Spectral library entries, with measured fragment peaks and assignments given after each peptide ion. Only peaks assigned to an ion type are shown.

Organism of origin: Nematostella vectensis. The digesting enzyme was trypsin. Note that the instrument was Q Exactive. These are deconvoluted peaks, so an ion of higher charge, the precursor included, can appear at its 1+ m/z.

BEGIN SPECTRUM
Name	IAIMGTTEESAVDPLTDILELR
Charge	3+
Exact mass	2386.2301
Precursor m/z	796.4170
m/z | Height | assignment
1283.733 | 40 | y11
1184.652 | 350 | y10
1166.635 | 27 | y10-H2O
1104.529 | 40 | b11
1086.512 | 94 | b11-H2O
1069.626 | 999 | y9
1051.615 | 102 | y9-H2O
1015.474 | 121 | b10-H2O
972.574 | 88 | y8
946.451 | 30 | b9
859.488 | 500 | y7
758.441 | 234 | y6
643.414 | 191 | y5
569.310 | 41 | b6-H2O
530.331 | 149 | y4
429.254 | 32 | b4
427.220 | 69 | internal DPLT
417.247 | 86 | y3
326.170 | 29 | internal DPL
312.192 | 27 | internal PLT
298.212 | 109 | b3
288.203 | 131 | y2
213.087 | 38 | internal DP
211.144 | 76 | internal PL
185.128 | 128 | b2
183.149 | 122 | internal PL-CO
175.119 | 71 | y1
END SPECTRUM
Probability: 0.99